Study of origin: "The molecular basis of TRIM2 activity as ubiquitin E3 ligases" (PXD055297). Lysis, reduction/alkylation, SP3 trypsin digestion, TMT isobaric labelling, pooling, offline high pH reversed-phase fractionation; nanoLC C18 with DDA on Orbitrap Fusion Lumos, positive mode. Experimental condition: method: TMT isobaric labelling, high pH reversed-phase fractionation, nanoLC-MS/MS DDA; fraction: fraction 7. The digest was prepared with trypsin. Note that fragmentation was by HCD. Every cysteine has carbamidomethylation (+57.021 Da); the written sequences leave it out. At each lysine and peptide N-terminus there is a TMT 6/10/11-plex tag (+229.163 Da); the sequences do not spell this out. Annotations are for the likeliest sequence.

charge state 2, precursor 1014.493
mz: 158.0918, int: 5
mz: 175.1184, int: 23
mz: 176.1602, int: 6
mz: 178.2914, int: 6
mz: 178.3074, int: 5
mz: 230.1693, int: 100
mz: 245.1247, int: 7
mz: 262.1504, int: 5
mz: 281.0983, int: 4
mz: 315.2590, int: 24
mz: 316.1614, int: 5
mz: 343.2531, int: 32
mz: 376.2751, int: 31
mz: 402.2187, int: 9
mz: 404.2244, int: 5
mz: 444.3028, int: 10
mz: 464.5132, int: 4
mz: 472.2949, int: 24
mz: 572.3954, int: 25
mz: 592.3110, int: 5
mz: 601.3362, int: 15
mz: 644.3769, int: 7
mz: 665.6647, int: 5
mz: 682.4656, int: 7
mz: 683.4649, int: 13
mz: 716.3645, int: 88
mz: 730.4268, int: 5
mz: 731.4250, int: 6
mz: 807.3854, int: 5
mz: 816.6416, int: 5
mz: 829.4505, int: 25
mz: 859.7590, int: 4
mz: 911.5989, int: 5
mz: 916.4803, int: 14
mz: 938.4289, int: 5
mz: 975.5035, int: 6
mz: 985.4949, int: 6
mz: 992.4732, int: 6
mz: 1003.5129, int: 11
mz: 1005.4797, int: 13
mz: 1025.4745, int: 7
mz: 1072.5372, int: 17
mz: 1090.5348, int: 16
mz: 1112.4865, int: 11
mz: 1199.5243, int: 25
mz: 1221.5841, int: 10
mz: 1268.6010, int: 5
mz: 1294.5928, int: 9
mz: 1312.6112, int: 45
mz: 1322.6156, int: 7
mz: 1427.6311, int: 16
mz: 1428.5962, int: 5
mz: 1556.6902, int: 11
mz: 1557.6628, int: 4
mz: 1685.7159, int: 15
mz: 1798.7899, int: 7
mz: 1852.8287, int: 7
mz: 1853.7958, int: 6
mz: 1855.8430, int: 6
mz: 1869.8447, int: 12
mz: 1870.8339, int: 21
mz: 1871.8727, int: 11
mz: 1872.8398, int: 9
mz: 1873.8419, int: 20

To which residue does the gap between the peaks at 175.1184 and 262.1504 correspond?
They sit 87.0320 apart, and that matches serine (S) (residue mass 87.0320).

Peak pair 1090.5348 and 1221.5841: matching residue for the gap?
The residue matching the gap of 131.0493 is methionine (M), residue mass 131.0405.

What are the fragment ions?
y_1+ +R	175.1184
y_2+ +S	262.1504
y_4+ +AA	404.2244
y_6+ +ST	592.3110
y_8+ +TN	807.3854
y_9+ +M	938.4289
y_10+ +S	1025.4745
y_11+ +S	1112.4865
y_12+ +S	1199.5243
y_13+ +I	1312.6112
y_14+ +D	1427.6311
y_15+ +E	1556.6902
y_16+ +E	1685.7159
b_1+ +L	343.2531
b_2+ +E	472.2949
b_3+ +E	601.3362
b_4+ +D	716.3645
b_5+ +I	829.4505
b_6+ +S	916.4803
b_7+ +S	1003.5129
b_8+ +S	1090.5348
b_9+ +M	1221.5841
b_10+ +T	1322.6156
y_1-NH3+	158.0918
y_2-NH3+	245.1247
y_3-NH3+	316.1614
y_13-H2O+	1294.5928
b_7-H2O+	985.4949
b_8-H2O+	1072.5372
a_1+	315.2590
a_2+	444.3028
prec-H2O++	1005.4797
whole tag	230.1693

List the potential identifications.
LEEDISSSMTNSTAASR (confident)

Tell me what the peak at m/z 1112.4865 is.
Peak at m/z 1112.4865, assigned y_11+: the last 11 residues (SSMTNSTAASR), charge 1+.

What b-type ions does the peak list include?
b1, b2, b3, b4, b5, b6, b7, b8, b9 and b10.

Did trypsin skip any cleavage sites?
It has none.

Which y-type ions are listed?
y1, y2, y4, y6, y8, y9, y10, y11, y12, y13, y14, y15 and y16.